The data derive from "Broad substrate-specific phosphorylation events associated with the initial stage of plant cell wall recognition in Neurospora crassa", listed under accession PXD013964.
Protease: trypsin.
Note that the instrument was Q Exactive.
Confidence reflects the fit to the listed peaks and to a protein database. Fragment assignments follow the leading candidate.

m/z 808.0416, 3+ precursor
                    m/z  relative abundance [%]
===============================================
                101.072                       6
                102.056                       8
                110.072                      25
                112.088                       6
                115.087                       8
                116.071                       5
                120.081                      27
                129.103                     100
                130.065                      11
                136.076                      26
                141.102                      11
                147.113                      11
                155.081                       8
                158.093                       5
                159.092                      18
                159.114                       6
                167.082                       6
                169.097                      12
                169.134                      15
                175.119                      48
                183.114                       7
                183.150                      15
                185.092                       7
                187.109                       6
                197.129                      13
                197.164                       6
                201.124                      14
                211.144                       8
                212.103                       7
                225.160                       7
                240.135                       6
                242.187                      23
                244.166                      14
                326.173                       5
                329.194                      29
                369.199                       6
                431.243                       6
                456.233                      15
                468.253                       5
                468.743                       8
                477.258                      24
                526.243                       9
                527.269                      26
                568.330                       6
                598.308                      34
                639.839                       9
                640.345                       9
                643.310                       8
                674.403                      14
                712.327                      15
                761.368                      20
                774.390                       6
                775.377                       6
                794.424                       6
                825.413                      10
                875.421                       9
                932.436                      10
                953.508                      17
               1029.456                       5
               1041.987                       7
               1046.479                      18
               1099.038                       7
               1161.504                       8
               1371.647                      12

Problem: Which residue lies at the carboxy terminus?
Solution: Arginine (R).

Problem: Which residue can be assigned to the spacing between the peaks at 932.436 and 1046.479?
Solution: For a gap of 114.043, the match is asparagine (N), with residue mass 114.043.

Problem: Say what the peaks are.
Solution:
175.119,y1 +R
369.199,y3 +GH
456.233,y4 +S
527.269,y5 +A
598.308,y6 +A
761.368,y7 +Y
875.421,y8 +N
932.436,y9 +G
1046.479,y10 +N
1161.504,y11 +D
1371.647,y13 +PL
242.187,b2 +KL
526.243,b8^2+
158.093,y1-NH3
1029.456,y10-NH3
1041.987,y19-H3PO4^2+
225.160,b2-NH3
953.508,b8-H3PO4
477.258,b8-H3PO4^2+
639.839,b11-H3PO4^2+
775.377,precursor-H3PO4^3+
183.150,int PL-CO
211.144,int PL
326.173,int DPL
102.056,Imm-E
110.072,Imm-H
112.088,Imm-R-NH3
136.076,Imm-Y
640.345,b11-H3PO4^2+ iso1

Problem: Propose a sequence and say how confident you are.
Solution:
  KLS[Phospho]LEREDPLDNGNYAASGHR - 0.99

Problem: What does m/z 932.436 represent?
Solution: Assignment for m/z 932.436: y9, i.e. the last 9 residues (GNYAASGHR), charge 1+.